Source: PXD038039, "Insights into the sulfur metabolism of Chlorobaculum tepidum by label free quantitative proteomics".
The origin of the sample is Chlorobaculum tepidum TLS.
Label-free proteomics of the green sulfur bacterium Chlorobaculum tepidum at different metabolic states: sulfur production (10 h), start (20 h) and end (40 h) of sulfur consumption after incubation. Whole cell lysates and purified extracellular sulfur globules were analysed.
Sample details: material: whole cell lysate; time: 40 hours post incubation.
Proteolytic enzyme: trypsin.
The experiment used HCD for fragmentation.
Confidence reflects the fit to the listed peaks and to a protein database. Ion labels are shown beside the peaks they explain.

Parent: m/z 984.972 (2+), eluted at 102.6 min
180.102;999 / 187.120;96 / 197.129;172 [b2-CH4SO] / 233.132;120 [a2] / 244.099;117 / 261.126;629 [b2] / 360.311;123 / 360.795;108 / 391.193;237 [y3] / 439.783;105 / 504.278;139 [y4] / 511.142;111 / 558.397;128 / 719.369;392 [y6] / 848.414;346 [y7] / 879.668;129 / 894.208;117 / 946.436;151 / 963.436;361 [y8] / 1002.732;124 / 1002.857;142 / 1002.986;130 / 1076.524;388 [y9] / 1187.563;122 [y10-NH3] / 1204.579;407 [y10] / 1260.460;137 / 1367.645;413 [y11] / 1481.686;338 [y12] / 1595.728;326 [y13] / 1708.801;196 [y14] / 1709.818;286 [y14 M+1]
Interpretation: IM(+15.99)INNYQLDESQISER
Certainty: confident
Molecular formula: C82H133N23O31S | Bond coverage: 11 of 15 | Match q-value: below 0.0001 | From protein: ExbD/TolR family protein (CT0634, Q8KEQ2) | Order not fixed by the main ion series: I1-M2, S11-Q12, S14-R16